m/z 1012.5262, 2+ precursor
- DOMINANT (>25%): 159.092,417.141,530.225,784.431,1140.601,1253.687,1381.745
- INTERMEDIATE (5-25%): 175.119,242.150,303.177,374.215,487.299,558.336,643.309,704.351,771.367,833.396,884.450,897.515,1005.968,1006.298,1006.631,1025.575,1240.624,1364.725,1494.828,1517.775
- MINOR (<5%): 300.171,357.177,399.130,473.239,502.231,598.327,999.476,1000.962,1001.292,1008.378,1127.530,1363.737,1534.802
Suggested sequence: DDWLIQLDQIPEAIAQR, probability 0.99
Molecular formula: C90H142N24O29
Theoretical neutral mass: 2023.0375 Da
Intensity explained: 88%
Protein match: Aspartate aminotransferase (aspC, Q55679)
Protein's organism: Synechocystis sp.
Residues the ladder does not order: D1-W3, P11-E12
Identified fragments:
ion	m/z
y1	175.119
y2	303.177
y3	374.215
y4	487.299
y5	558.336
y7	784.431
y8	897.515
y9	1025.575
y10	1140.601
y11	1253.687
y12	1381.745
y13	1494.828
b3	417.141
b4	530.225
b5	643.309
b6	771.367
b7	884.450
b8	999.476
b9	1127.530
b10	1240.624
y12-H2O	1363.737
y12-NH3	1364.725
b3-H2O	399.130
a4	502.231
int(IQ)	242.150
int(WL)	300.171
int(QLD)	357.177
immonium W	159.092

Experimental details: Sampled organism(s): Synechocystis sp. PCC 6803 substr. GT-I. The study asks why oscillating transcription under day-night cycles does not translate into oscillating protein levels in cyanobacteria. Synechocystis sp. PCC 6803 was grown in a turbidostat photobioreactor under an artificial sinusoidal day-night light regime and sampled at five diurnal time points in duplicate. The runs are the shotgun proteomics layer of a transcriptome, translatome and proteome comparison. The sample: strain: PCC 6803 substrain GT-I; material: cells; medium: BG-11; setting: turbidostat photobioreactor, artificial day-night light regime, 7% CO2. Protease for the digest: trypsin. Instrument: Q Exactive HF, HCD.